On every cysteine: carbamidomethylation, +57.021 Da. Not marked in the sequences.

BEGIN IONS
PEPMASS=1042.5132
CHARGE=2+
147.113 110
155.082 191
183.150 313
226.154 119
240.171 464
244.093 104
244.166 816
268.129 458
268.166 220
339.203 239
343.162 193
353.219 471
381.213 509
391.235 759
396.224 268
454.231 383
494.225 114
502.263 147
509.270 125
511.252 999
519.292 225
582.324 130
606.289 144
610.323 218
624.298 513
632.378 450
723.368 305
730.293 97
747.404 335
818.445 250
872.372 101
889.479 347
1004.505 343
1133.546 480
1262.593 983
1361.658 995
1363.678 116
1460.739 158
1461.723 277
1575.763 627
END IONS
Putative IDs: {"(+42.01)-AGPIQDVVEEDAADLQFPK": 0.99}
Modified residues: acetylation on the N-terminus; Elemental formula: C92H142N22O33; Calculated monoisotopic mass: 2083.0110 Da; Matched intensity: 80%; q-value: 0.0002; Protein's organism: Spodoptera frugiperda; Residues the ladder does not order: A1-P3
Peak annotations: 1361.658 is y12, 1262.593 is y11, 244.166 is y2, 391.235 is y3, 1575.763 is y14, 624.298 is b6, 381.213 is b4, 1133.546 is y10, 353.219 is a4, 268.129 is b3, 632.378 is y5, 454.231 is int PIQD, 889.479 is y8, 1004.505 is y9, 747.404 is y6, 723.368 is b7, 396.224 is int GPIQ, 818.445 is y7, 339.203 is int PIQ, 519.292 is y4, 268.166 is int GPI, 343.162 is int QDV, 155.082 is int GP, 1460.739 is y13, 502.263 is y4-NH3, 606.289 is b6-H2O, 509.270 is b5, 226.154 is y2-H2O, 147.113 is y1, 244.093 is int QD

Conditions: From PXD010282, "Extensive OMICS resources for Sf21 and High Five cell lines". Species in the dataset: Spodoptera frugiperda and Trichoplusia ni. The digestion used trypsin. Fragment peaks have been charge-reduced to 1+ wherever their charge could be determined.